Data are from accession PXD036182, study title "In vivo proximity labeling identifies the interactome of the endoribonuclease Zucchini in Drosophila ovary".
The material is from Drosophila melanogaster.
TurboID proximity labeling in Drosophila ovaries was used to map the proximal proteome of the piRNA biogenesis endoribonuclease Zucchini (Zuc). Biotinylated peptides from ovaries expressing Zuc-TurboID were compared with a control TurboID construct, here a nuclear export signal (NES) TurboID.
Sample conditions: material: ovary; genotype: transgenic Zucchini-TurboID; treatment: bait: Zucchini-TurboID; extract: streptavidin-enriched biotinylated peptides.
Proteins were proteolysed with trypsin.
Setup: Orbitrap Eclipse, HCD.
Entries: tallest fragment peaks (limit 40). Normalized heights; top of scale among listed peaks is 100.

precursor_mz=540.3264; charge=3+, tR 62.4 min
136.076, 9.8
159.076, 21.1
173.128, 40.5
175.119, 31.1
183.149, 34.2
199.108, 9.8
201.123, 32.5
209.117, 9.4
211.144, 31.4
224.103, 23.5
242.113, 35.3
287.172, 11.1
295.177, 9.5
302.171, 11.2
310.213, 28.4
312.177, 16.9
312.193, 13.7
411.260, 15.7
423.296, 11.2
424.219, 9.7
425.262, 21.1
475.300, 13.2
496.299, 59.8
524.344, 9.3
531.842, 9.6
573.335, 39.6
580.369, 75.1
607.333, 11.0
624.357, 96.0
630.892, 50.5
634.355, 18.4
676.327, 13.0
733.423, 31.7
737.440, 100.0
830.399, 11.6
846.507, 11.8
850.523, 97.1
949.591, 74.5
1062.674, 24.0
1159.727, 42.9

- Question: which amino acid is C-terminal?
  Arginine, i.e. R.

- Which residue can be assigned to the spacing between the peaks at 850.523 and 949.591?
  Gap 99.068: valine (V), residue mass 99.068.

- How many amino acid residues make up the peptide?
  The peptide is 15 residues long.

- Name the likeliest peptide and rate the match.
  GTTVTPIVLLQALHR (confidence 99%)

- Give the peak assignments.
  y1 175.119; y2 312.177; y3 425.262; y4 496.299; y5 624.357; y6 737.440; y7 850.523; y8 949.591; y8²⁺ 475.300; y9 1062.674; y9²⁺ 531.842; y10 1159.727; y10²⁺ 580.369; y11²⁺ 630.892; b2 159.076; y5-NH3 607.333; b3-H2O 242.113; int TV-CO 173.128; int PI-CO 183.149; int TP 199.108; int TV 201.123; int PI 211.144; int TTV 302.171; int PIV 310.213; int TPI 312.193; int VTPI 411.260; int PIVL 423.296

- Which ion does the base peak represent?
  Assignment for m/z 737.440: y6, i.e. the last 6 residues (LQALHR), charge 1+.

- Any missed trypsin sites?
  No.